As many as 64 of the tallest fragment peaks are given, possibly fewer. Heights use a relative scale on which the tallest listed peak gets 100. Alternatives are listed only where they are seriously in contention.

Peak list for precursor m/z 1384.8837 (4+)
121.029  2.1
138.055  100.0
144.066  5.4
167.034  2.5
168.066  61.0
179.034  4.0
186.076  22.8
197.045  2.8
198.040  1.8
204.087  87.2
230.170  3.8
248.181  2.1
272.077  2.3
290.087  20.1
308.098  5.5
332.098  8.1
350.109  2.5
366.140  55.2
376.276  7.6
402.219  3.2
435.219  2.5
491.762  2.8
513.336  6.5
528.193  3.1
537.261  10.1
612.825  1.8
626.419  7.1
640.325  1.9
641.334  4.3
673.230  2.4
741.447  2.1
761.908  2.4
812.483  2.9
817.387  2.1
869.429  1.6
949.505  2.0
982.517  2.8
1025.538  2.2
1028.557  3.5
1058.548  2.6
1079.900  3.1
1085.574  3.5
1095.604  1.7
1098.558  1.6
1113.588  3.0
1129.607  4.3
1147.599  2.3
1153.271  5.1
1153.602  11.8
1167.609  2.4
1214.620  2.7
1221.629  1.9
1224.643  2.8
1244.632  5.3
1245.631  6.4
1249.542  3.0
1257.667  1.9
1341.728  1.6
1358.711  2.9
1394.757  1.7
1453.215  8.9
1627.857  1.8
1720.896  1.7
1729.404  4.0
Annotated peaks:
mz,ion
376.276,y1 +K(tmt)
513.336,y2 +H
626.419,y3 +I
741.447,y4 +D
812.483,y5 +A
1028.557,y7 +SE
1129.607,y8 +T
1257.667,y9 +Q
1358.711,y10 +T
402.219,b2 +(tmt)-GD
640.325,b4 +TH
869.429,b6 +TQ
435.219,b6²⁺
982.517,b7 +I
491.762,b7²⁺
1095.604,b8 +L
1224.643,b9 +E
612.825,b9²⁺
641.334,b10²⁺ +G
1394.757,b11 +L
761.908,b12²⁺ +Q
138.055,HexNAc fragment oxonium
144.066,HexNAc fragment oxonium
168.066,HexNAc-2H2O oxonium
186.076,HexNAc-H2O oxonium
204.087,HexNAc oxonium
366.140,HexHexNAc oxonium
528.193,Hex2HexNAc oxonium
1085.574,Y0³⁺
1153.271,Y1³⁺
1627.857,Y0²⁺
1729.404,Y1²⁺
230.170,cleaved tag
1153.602,Y1³⁺+i
Potential peptides:
* (tmt)-GDTHTQILEGLQFNLTQTSEADIHK(tmt) plus an N-glycan near 2280 Da; its composition is open, taking the precursor as the M+2 isotope peak | probable
Observed mass: 5535.506 Da

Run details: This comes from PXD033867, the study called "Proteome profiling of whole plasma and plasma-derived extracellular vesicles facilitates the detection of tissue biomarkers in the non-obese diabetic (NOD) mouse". Taxonomy: Mus musculus. Enzymatic digestion was performed using trypsin. Setup: Q Exactive HF, HCD.